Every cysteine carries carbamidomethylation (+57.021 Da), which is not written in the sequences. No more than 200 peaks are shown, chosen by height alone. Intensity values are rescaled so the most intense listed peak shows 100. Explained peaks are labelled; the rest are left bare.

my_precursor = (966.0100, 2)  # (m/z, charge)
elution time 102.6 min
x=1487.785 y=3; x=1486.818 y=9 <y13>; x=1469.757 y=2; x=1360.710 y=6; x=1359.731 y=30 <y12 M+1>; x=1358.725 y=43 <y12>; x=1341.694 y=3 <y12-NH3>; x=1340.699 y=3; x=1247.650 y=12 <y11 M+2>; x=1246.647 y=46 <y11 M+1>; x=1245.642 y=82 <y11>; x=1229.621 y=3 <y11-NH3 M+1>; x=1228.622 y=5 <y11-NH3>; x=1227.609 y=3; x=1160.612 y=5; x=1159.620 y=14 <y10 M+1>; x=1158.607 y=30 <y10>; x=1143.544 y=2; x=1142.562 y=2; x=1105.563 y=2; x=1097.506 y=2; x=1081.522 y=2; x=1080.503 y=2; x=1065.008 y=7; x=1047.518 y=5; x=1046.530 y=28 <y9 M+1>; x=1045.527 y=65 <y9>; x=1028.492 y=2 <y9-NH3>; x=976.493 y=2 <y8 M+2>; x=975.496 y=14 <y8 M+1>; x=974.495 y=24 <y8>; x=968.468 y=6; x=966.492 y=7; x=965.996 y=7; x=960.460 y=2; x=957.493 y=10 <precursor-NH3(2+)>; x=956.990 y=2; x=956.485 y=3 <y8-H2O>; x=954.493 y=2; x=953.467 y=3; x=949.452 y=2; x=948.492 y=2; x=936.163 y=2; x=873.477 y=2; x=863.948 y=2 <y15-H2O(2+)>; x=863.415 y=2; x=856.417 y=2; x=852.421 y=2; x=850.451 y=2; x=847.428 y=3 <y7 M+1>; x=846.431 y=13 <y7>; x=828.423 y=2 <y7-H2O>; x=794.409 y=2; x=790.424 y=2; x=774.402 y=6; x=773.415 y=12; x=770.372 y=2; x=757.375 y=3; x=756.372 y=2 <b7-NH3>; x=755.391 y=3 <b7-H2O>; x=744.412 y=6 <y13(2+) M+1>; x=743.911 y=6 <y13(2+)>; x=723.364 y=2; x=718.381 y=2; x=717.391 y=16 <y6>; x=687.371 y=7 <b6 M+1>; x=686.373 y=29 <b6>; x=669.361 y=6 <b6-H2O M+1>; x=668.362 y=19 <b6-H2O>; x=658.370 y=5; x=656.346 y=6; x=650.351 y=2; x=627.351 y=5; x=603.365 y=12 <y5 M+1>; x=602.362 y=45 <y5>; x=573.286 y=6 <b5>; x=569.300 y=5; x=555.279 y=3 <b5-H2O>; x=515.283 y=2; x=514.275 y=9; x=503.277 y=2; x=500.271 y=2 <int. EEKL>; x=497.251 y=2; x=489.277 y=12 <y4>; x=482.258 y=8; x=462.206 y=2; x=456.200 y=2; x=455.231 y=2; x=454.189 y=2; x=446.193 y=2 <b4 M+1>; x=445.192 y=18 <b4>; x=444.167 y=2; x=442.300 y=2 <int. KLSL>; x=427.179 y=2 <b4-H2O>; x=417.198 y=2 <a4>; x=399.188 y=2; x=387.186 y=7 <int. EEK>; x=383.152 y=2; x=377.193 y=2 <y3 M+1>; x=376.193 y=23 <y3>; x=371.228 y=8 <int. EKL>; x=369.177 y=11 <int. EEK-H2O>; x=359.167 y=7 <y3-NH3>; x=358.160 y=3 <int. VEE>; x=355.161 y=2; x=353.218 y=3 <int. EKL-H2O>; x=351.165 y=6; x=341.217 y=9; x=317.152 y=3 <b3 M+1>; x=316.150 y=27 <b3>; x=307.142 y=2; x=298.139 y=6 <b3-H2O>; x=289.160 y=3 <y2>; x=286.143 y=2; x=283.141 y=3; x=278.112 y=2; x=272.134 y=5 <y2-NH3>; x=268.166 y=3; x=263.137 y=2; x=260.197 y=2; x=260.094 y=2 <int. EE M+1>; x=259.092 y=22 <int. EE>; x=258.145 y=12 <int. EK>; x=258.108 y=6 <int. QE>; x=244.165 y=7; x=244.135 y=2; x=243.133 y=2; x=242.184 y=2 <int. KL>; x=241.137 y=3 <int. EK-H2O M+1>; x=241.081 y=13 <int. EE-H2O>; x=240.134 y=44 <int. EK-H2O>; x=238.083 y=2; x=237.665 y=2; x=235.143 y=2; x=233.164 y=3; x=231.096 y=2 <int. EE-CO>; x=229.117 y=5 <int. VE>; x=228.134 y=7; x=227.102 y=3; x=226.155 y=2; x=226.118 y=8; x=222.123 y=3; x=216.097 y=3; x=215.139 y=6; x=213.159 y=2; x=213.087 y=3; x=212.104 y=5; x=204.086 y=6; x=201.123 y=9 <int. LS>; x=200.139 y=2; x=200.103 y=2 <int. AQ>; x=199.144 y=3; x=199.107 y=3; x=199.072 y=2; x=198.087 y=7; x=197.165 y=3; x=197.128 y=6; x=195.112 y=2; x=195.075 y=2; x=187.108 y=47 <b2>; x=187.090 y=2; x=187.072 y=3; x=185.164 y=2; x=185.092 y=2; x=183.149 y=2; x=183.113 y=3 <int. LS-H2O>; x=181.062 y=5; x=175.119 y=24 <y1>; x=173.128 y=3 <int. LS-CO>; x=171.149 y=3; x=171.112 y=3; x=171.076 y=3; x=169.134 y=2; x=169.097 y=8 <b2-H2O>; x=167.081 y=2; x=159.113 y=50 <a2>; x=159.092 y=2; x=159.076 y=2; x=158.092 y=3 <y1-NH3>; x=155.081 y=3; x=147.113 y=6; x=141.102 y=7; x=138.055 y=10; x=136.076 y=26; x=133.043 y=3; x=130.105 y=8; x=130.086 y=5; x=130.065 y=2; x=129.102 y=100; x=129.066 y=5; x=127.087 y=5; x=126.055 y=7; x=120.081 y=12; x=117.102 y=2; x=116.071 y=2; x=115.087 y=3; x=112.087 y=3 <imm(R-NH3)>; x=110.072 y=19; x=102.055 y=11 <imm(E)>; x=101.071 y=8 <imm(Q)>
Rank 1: SVEEKLSLAQEDLISNR (0.99)
PTMs: none | Elemental formula: C81H139N23O31 | Calculated monoisotopic mass: 1930.0007 Da | Precursor mass error: +2.4 ppm | Protein: Early endosome antigen 1 (EEA1, Q15075) | Measured neutral mass: 1930.005 Da | Residues whose order the peaks leave open: S1-V2

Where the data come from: Sampled organism(s): Homo sapiens. Sample details: strain: ZR-75-1; material: cultured breast cancer cells; health: breast carcinoma cell line; method: label-free LC-MS/MS, Q Exactive. Enzyme used for proteolysis: trypsin. How were the ions fragmented? By HCD.